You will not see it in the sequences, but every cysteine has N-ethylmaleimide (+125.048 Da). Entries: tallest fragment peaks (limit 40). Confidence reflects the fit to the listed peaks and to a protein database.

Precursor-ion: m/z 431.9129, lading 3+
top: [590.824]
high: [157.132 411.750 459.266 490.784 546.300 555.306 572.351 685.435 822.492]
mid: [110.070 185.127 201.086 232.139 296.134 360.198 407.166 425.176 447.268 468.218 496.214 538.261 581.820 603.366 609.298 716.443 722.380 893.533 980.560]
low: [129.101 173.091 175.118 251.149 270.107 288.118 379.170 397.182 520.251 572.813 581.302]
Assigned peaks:
- 175.12: y1
- 232.14: y2
- 360.20: y3
- 459.27: y4
- 572.35: y5
- 685.44: y6
- 822.49: y7
- 411.75: y7²⁺
- 893.53: y8
- 447.27: y8²⁺
- 980.56: y9
- 490.78: y9²⁺
- 555.31: y10²⁺
- 590.82: y11²⁺
- 185.13: b2
- 609.30: b6
- 722.38: b7
- 546.30: y10-H2O²⁺
- 581.82: y11-H2O²⁺
- 157.13: a2
- 581.30: a6
- 173.09: internal AE-CO
- 201.09: internal AE
- 251.15: internal HL
- 270.11: internal AES-H2O
- 288.12: internal AES
- 296.13: internal SAH
- 425.18: internal ESAH
- 110.07: immonium H
Assignment: IAESAHLLVQGR (firm)
Error: -2.5 ppm
Bond coverage: 11 of 11
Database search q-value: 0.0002
Species: Rhodotorula toruloides
Stretches of unproven order: none

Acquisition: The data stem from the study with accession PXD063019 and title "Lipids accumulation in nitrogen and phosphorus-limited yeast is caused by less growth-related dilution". Species listed for the study: Yarrowia lipolytica and Rhodotorula toruloides. Recorded for this sample: strain: IFO0880; material: cells; method: label-free data-dependent acquisition, Orbitrap Fusion Lumos. Proteolytic enzyme: trypsin. The fragmentation method was HCD.